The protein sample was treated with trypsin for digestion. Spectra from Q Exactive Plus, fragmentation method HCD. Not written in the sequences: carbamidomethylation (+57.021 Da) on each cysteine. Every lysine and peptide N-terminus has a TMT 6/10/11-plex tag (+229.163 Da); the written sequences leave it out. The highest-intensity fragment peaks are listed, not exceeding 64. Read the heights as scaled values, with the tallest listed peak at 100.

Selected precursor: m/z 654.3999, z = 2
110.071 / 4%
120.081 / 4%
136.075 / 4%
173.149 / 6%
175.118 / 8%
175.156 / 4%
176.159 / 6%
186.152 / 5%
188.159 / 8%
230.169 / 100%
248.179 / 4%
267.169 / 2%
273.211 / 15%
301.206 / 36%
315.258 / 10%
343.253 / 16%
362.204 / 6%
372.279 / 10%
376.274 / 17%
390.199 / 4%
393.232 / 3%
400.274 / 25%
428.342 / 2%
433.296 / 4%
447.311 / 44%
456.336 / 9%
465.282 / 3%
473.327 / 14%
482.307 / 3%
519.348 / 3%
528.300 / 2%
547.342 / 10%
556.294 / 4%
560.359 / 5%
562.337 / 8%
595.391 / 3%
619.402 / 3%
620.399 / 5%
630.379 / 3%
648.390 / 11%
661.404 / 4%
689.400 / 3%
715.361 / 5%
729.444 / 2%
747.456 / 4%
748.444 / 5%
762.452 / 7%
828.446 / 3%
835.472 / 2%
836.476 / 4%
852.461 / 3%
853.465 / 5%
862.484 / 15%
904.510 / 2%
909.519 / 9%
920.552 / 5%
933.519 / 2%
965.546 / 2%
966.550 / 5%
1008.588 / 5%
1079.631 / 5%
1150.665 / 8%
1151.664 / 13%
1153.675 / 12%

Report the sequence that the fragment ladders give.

The precursor sits at m/z 654.3999 with charge 2+, so the neutral mass is 1306.785 Da.

y series, C-terminal end first, starting from the mass of water plus a proton (19.018):
y1 376.274: +357.256 = K(+229.16)
y2 473.327: +97.053 = P
y3 560.359: +87.032 = S
y4 689.400: +129.041 = E
y5 852.461: +163.061 = Y
y6 965.546: +113.085 = L/I
Whole peptide (MH+) minus the last y ion: 342.25 = L/I with the terminal +229.16

b series read N-terminus first; origin at a proton (1.007):
b1 343.253: +342.246 = L/I with the terminal +229.16
b2 456.336: +113.083 = L/I
b3 619.402: +163.066 = Y
b4 748.444: +129.042 = E
b5 835.472: +87.028 = S
Between the last b ion and the whole peptide (MH+ - H2O): 454.31 = perhaps K(+229.16) + P (order unknown)

The peptide matched here is LLYESPK; its mass is calculated as 1306.790 Da. Telling L from I takes more than these masses.

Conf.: 0.99
Marked peaks:
376.27: y1
473.33: y2
560.36: y3
689.40: y4
852.46: y5
965.55: y6
343.25: b1
456.34: b2
619.40: b3
748.44: b4
835.47: b5
315.26: a1
428.34: a2
136.08: Imm-Y
230.17: tag ion